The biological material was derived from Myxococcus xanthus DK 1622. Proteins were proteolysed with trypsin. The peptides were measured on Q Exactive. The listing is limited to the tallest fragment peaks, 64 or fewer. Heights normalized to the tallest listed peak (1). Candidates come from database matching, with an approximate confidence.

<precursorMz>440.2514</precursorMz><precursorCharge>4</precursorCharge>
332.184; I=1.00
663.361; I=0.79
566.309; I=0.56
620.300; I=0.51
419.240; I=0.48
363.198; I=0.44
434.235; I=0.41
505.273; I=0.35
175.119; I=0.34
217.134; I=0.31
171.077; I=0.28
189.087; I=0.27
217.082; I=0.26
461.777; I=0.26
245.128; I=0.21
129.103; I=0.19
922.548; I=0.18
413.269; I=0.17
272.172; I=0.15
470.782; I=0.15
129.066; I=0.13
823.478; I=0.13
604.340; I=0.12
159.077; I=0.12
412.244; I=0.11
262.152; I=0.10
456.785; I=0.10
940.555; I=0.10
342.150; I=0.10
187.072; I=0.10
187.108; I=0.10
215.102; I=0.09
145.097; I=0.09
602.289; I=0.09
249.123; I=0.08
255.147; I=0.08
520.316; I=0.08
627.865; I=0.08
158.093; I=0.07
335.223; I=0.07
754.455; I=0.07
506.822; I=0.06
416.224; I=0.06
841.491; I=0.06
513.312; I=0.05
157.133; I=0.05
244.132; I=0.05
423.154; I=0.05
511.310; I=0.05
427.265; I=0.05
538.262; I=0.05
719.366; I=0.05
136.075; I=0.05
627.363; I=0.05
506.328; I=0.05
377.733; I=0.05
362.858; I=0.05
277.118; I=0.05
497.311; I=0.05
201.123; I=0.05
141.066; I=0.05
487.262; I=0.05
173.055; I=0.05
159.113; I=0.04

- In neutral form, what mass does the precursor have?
  First m/z − 1.00728, then × 4: 1756.976 Da.

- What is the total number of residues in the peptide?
  Residues: 17.

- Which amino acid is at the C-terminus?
  It is arginine (R).

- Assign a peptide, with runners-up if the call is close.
  RKEGLLGVSVVDAATSR (firm)

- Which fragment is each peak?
  y1 = 175.119, y2 = 262.152, y3 = 363.198, y4 = 434.235, y5 = 505.273, y6 = 620.300, y7 = 719.366, b7 = 754.455, b7++ = 377.733, b8++ = 427.265, b9 = 940.555, b9++ = 470.782, b10++ = 520.316, b12++ = 627.363, y1-NH3 = 158.093, y4-H2O = 416.224, y5-H2O = 487.262, y5-H2O++ = 244.132, y6-H2O = 602.289, b9-H2O = 922.548, b9-H2O++ = 461.777, b10-H2O++ = 511.310, b12++ M+1 = 627.865

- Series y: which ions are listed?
  y1, y2, y3, y4, y5, y6 and y7.

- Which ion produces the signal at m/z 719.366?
  That's y7 at m/z 719.366, in other words the last 7 residues (VDAATSR), charge 1+.

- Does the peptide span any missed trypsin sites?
  Uncut after R1 and K2; total 2.

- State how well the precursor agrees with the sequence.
  Referenced to the computed m/z of 440.2522, the error is -1.7 ppm.